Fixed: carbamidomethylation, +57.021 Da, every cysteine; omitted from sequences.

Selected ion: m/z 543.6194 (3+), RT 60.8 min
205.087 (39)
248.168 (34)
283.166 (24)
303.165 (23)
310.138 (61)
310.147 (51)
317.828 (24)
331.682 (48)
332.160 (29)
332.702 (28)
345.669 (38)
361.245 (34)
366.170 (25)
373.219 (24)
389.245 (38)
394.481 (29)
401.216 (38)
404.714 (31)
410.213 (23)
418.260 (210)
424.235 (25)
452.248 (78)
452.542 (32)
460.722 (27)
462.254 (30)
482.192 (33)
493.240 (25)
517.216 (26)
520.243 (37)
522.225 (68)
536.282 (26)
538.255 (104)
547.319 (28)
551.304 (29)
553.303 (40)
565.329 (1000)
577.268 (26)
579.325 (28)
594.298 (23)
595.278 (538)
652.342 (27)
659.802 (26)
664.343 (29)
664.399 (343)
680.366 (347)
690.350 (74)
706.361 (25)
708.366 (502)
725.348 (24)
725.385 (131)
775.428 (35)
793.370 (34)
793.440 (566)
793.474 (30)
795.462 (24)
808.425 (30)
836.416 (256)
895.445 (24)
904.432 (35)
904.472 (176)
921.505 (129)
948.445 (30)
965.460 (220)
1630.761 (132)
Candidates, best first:
- TAHLDGLQEVFGLTK [very high, 99%]
Chemical formula: C73H117N19O23
Precursor mass error: -12.6 ppm
Explained intensity: 77%
Precursor neutral mass: 1627.836 Da
Annotation: 283.166 y5^2 | 310.147 b3 | 332.702 y6^2 | 361.245 y3 | 418.260 y4 | 452.248 y8-H2O^2 | 520.243 b5-H2O | 538.255 b5 | 547.319 y5-H2O | 565.329 y5 | 577.268 b6-H2O | 595.278 b6 | 664.399 y6 | 680.366 a7 | 690.350 b7-H2O | 708.366 b7 | 775.428 y7-H2O | 793.440 y7 | 808.425 a8 | 836.416 b8 | 904.472 y8-NH3 | 921.505 y8 | 948.445 b9-NH3 | 965.460 b9

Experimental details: The protein sample was treated with trypsin for digestion.